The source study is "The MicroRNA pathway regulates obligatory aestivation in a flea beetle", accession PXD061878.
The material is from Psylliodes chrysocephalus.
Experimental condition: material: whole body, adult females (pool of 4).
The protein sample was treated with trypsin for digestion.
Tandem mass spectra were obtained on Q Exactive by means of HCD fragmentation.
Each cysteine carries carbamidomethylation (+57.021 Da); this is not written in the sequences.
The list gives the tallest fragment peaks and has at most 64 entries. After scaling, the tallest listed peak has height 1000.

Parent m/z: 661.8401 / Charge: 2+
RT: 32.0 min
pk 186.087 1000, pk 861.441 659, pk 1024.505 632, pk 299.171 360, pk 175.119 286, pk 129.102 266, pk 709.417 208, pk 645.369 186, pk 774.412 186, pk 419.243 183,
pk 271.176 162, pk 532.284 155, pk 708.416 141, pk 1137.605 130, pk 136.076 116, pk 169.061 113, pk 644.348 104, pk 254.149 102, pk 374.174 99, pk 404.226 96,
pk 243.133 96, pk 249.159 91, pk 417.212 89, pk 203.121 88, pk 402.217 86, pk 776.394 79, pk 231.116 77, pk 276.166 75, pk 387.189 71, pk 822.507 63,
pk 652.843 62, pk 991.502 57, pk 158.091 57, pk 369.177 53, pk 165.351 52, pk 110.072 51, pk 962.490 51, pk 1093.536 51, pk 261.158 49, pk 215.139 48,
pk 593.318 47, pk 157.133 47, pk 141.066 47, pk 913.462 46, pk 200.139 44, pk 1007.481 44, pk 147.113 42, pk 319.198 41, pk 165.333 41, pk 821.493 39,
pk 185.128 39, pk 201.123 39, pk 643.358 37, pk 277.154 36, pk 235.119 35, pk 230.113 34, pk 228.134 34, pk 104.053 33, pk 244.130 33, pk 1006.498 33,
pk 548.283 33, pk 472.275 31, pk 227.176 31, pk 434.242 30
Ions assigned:
m/z 175.12: y(1)+
m/z 276.17: y(2)+
m/z 404.23: y(3)+
m/z 532.28: y(4)+
m/z 645.37: y(5)+
m/z 774.41: y(6)+
m/z 861.44: y(7)+
m/z 1024.51: y(8)+
m/z 186.09: b(2)+
m/z 299.17: b(3)+
m/z 1006.50: y(8)-H2O+
m/z 1007.48: y(8)-NH3+
m/z 169.06: b(2)-NH3+
m/z 158.09: a(2)+
m/z 271.18: a(3)+
m/z 200.14: internal NI-CO
m/z 215.14: internal EL-CO
m/z 228.13: internal NI
m/z 230.11: internal QT
m/z 243.13: internal EL
m/z 249.16: internal IY-CO
m/z 277.15: internal IY
m/z 136.08: imm Y
Interpretation: ANIYSELQQTR
Probability: 0.99
Modified residues: none
Monoisotopic mass: 1321.6626 Da
Explained intensity: 61%
Species: Psylliodes chrysocephalus
Observed mass: 1321.666 Da